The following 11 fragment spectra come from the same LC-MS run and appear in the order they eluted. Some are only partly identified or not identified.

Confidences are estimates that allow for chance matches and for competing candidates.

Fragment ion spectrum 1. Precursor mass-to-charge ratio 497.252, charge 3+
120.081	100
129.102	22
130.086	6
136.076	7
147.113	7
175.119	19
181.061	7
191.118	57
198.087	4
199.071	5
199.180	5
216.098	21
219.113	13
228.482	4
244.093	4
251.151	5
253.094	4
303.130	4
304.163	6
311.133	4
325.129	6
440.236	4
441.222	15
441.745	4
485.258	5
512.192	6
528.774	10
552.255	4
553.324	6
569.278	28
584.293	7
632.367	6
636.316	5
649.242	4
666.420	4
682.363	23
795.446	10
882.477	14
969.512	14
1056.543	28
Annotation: [(175.119, "y1 +R"), (304.163, "y2 +E"), (441.222, "y3 +H"), (569.278, "y4 +Q"), (682.363, "y5 +I"), (795.446, "y6 +L"), (882.477, "y7 +S"), (441.745, "y7++"), (969.512, "y8 +S"), (485.258, "y8++"), (1056.543, "y9 +S"), (528.774, "y9++"), (636.316, "y11++ +SQ"), (219.113, "b2 +AF"), (552.255, "y4-NH3"), (584.293, "y10-NH3++"), (191.118, "a2"), (198.087, "internal SQ-H2O"), (216.098, "internal SQ"), (303.130, "internal SQS"), (120.081, "F immonium")]
Top candidate: AFSQSSSLIQHER
How sure: probable, 90%
Monoisotopic mass: 1488.7321 Da
Intensity explained: 77%
Order taken from the database: A1-F2, S3-Q4

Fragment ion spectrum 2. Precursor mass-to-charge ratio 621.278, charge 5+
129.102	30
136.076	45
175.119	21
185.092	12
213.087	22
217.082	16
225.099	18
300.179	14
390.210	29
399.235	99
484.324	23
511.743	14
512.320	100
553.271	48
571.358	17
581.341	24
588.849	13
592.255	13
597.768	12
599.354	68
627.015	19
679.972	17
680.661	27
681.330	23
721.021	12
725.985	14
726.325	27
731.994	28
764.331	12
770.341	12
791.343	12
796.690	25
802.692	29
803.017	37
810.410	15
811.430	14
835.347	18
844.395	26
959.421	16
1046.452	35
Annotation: [(175.119, "y1 +R"), (390.210, "y3 +SQ"), (553.271, "y4 +Y"), (681.330, "y5 +Q"), (844.395, "y6 +Y"), (959.421, "y7 +D"), (1046.452, "y8 +S"), (592.255, "y9++ +H"), (679.972, "y16+++"), (835.347, "y20+++"), (399.235, "b3 +RLE"), (512.320, "b4 +I"), (599.354, "b5 +S"), (300.179, "b5++"), (811.430, "b7 +PD"), (581.341, "b5-H2O"), (484.324, "a4"), (571.358, "a5"), (185.092, "internal SP"), (213.087, "internal PD"), (225.099, "internal HS"), (136.076, "Y immonium")]
Top candidate: RLEISPDSS(ph)PERAHYTHSDYQYSQR
How sure: likely, 70%
Could also be: RLEISPDS(ph)SPERAHYTHSDYQYSQR (unlikely, 20%)
Localization is not certain.

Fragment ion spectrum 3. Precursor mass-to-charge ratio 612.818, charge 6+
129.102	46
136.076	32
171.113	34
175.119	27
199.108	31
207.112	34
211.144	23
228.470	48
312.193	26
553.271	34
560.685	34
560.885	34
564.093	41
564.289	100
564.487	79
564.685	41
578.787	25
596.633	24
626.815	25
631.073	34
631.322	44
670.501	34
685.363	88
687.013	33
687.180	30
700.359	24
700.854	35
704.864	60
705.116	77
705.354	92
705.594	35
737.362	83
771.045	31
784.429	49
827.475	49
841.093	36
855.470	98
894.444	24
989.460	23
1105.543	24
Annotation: [(175.119, "y1 +R"), (700.854, "y12++"), (894.444, "y16++"), (596.633, "y16+++"), (1105.543, "y20++"), (737.362, "y20+++"), (771.045, "y21+++ +T"), (841.093, "y23+++ +PL"), (685.363, "b6"), (784.429, "b7 +V"), (855.470, "b8 +A"), (827.475, "a8"), (312.193, "internal TPL")]
Top candidate: LRGTQEVAPPTPLTPTSHTANTSPRPVSGMERER via the M+1 peak
How sure: probable, 90%
Monoisotopic mass: 3669.8645 Da
Intensity explained: 34%
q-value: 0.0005
Order taken from the database: L1-E6, P9-T11, P12-L13, P15-H18, T19-T22, S23-E33

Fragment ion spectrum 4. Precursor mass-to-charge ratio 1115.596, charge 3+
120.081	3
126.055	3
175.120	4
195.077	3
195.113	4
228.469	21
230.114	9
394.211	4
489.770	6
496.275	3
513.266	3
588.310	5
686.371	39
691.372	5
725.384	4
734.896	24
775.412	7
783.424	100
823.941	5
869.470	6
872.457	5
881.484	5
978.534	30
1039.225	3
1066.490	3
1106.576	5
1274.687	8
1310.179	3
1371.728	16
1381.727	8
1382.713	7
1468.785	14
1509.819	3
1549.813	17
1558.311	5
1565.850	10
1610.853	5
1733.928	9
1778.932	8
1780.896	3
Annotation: [(175.120, "y1 +R"), (881.484, "y9"), (978.534, "y10 +P"), (489.770, "y10++"), (1106.576, "y11 +Q"), (1274.687, "y13 +PA"), (1371.728, "y14 +P"), (686.371, "y14++"), (1468.785, "y15 +P"), (734.896, "y15++"), (1565.850, "y16 +P"), (783.424, "y16++"), (1733.928, "y18 +PA"), (1310.179, "y27++"), (230.114, "b2 +TQ"), (725.384, "b7"), (1610.853, "b16"), (1778.932, "b18 +PA"), (1549.813, "b32++"), (195.113, "internal PP"), (394.211, "internal PPAQ"), (496.275, "internal PPTTV"), (513.266, "internal PTSQV"), (588.310, "internal PPPPAQ")]
Top candidate: TQPPTTVSTGKPTSQVPAPPPPAQPPPAAVEAAR via the M+1 peak
How sure: probable, 90%
Monoisotopic mass: 3342.7572 Da
Intensity explained: 79%
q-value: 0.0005
Order taken from the database: T1-Q2, P3-V7, S8-V16, P17-A18, P22-A23, P26-A32

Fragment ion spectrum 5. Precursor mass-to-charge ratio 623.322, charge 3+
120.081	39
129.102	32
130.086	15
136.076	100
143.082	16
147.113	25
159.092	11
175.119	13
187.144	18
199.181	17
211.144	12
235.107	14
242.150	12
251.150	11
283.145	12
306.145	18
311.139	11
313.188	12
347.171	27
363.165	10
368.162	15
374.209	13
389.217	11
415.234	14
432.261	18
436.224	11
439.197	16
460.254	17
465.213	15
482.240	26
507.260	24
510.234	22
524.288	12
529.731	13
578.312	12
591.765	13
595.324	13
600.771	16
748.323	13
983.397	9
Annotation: nothing assigned
Top candidate: unidentified

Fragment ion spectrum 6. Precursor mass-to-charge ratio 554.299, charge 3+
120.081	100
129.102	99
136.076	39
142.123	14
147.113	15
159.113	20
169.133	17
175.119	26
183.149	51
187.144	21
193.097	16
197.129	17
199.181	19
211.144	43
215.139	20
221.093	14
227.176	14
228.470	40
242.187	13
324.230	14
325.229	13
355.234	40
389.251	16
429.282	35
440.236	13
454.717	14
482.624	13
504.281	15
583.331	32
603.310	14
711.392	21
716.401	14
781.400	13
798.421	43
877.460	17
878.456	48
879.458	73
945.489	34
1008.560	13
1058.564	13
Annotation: [(175.119, "y1 +R"), (389.251, "y3 +LT"), (583.331, "y5 +GH"), (711.392, "y6 +Q"), (798.421, "y7 +S"), (945.489, "y8 +F"), (1058.564, "y9 +L"), (603.310, "b6"), (716.401, "b7 +L"), (781.400, "y7-NH3"), (159.113, "a2"), (120.081, "F immonium"), (136.076, "Y immonium")]
Top candidate: SVT(-h2o)LGYLFSQGHLTR
How sure: possible, 45%
Could also be: S(-h2o)VTLGYLFSQGHLTR (possible, 40%)
Localization is not certain.

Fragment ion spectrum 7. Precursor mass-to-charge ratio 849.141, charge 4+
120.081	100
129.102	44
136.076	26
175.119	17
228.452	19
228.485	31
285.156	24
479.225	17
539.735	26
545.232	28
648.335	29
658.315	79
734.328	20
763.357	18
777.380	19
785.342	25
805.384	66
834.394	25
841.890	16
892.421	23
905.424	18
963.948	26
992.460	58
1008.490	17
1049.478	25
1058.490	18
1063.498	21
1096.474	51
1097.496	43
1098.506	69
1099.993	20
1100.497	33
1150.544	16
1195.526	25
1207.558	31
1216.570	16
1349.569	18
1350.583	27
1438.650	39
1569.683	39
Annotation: [(648.335, "y6"), (763.357, "y7 +N(deam)"), (834.394, "y8 +A"), (905.424, "y9 +A"), (992.460, "y10 +S"), (1063.498, "y11 +A"), (1150.544, "y12 +S"), (1438.650, "y15 +SSN"), (1569.683, "y16 +M"), (785.342, "y16++"), (841.890, "y17++ +I"), (963.948, "y19++ +PF"), (1049.478, "y21++ +NG"), (1099.993, "y22++ +T"), (545.232, "b5"), (658.315, "b6 +L"), (805.384, "b7 +F"), (892.421, "b8 +S"), (1096.474, "b10 +TC"), (1195.526, "b11 +V"), (734.328, "b14++ +TNG"), (129.102, "y1-H2O"), (539.735, "b10-H2O++"), (120.081, "F immonium"), (1100.497, "y22++ isotope")]
Top candidate: RGSDELFSTCVTNGPFIMSSNSASAAN(deam)GNDSKK
How sure: probable, 95%
Monoisotopic mass: 3392.5249 Da
Intensity explained: 69%
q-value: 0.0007
Order taken from the database: R1-E5, T9-C10, N13-G14, P15-F16, S19-N21, G28-K33

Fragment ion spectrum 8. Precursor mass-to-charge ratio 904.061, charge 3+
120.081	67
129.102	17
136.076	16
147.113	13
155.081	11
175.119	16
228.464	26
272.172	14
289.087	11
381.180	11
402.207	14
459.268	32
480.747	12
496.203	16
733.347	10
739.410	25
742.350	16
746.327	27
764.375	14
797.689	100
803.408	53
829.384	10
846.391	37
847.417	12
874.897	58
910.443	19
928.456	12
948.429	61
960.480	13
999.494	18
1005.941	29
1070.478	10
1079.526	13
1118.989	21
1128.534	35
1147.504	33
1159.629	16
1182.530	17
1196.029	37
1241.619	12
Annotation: [(175.119, "y1 +R"), (960.480, "y9"), (480.747, "y9++"), (733.347, "y13++"), (846.391, "y15++ +PE"), (874.897, "y16++ +G"), (948.429, "y17++ +F"), (1005.941, "y18++ +D"), (1070.478, "y19++ +E"), (1118.989, "y20++ +P"), (1147.504, "y21++ +G"), (1196.029, "y22++ +P"), (797.689, "y22+++"), (155.081, "internal PG"), (381.180, "internal PGPE"), (496.203, "internal PGPED"), (120.081, "F immonium")]
Top candidate: DGFPGPEDFGPEENFDASEEAAR(me)GR
How sure: unlikely, 15%
Could also be: DGFPGPEDFGPEENFDASE(me)EAARGR (unlikely, 10%); DGFPGPEDFGPEENFDASEE(me)AARGR (unlikely, 10%)
Localization is not certain.

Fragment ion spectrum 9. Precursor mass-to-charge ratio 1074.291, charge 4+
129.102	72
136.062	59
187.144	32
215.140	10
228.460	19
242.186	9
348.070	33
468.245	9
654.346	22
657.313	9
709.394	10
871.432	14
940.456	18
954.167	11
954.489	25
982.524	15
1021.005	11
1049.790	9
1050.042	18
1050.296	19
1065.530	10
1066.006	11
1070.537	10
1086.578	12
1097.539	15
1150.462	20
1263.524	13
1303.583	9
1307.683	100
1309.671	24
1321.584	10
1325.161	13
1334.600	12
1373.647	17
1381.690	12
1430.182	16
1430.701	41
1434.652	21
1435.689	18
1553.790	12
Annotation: [(468.245, "y4"), (709.394, "y6 +LQ"), (982.524, "y9 +SSV"), (1097.539, "y10 +D"), (1307.683, "y12 +PL"), (654.346, "y12++"), (954.167, "y27+++"), (215.140, "b2 +TI"), (871.432, "b8"), (1321.584, "b12"), (1434.652, "b13 +L"), (1373.647, "b26++"), (1430.182, "b27++ +L"), (129.102, "y1-H2O"), (940.456, "b9-H3PO4"), (1303.583, "b12-H2O"), (187.144, "a2"), (1049.790, "parent-H3PO4++++"), (242.186, "internal LK"), (1050.042, "parent-H3PO4++++ isotope"), (1050.296, "parent-H3PO4++++ 2nd isotope")]
Top candidate: TIGYEGIHS(ph)PSVLPSGGEESRSPSLQLKPLDSSVLQFSSK
How sure: likely, 80%

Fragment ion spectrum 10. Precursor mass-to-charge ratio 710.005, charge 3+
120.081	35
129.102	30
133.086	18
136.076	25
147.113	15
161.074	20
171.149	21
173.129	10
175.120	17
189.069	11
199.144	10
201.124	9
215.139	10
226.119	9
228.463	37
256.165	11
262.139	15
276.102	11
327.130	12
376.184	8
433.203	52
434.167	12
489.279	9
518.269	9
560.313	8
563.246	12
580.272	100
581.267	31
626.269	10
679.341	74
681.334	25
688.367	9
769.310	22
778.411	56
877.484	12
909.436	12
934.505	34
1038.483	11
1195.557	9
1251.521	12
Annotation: [(147.113, "y1 +K"), (262.139, "y2 +D"), (376.184, "y3 +N"), (433.203, "y4 +G"), (580.272, "y5 +F"), (679.341, "y6 +V"), (778.411, "y7 +V"), (877.484, "y8 +V"), (934.505, "y9 +G"), (189.069, "b2 +GM"), (276.102, "b3 +S"), (769.310, "b7"), (1251.521, "b12"), (129.102, "y1-H2O"), (563.246, "y5-NH3"), (161.074, "a2"), (171.149, "internal VV-CO"), (173.129, "internal SL-CO"), (199.144, "internal VV"), (201.124, "internal SL"), (256.165, "internal VGV"), (327.130, "internal PDN"), (434.167, "internal FGND"), (120.081, "F immonium")]
Top candidate: GMSLNLEPDNVGVVVFGNDK with an aluminium ion in place of three protons (+23.958 Da) (unlocalised)
How sure: probable, 90%

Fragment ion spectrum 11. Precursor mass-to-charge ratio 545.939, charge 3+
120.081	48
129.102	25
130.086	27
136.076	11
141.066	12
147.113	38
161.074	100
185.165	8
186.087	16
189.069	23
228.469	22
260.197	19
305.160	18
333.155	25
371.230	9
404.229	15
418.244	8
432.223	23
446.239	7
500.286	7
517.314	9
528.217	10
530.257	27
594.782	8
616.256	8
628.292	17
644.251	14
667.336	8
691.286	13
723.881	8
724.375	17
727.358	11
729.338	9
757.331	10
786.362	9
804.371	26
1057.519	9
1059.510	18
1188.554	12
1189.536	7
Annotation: [(147.113, "y1 +K"), (260.197, "y2 +I"), (691.286, "y5 +YDE(al)"), (804.371, "y6 +L"), (724.375, "y13++"), (189.069, "b2 +GM"), (129.102, "y1-H2O"), (130.086, "y1-NH3"), (786.362, "y6-H2O"), (161.074, "a2"), (186.087, "internal GGA"), (333.155, "internal GGAF"), (120.081, "F immonium"), (136.076, "Y immonium")]
Top candidate: GMGGAFVLVLYDEIK plus an aluminium ion in place of three protons (+23.958 Da), site not determined
How sure: unlikely, 20%
Could also be: GMGGAFVLVLYDELK plus an aluminium ion in place of three protons (+23.958 Da), site not determined (unlikely, 20%)
Leucine and isoleucine cannot be told apart here.

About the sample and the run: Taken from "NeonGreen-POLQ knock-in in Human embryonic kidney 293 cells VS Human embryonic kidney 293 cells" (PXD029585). The sample was sourced from Homo sapiens. The sample: strain: HEK-293T; material: nuclear extract; extract: mNeonGreen-Trap immunoprecipitation. Proteins were subjected to digestion with trypsin. Setup: Orbitrap Exploris 480, HCD.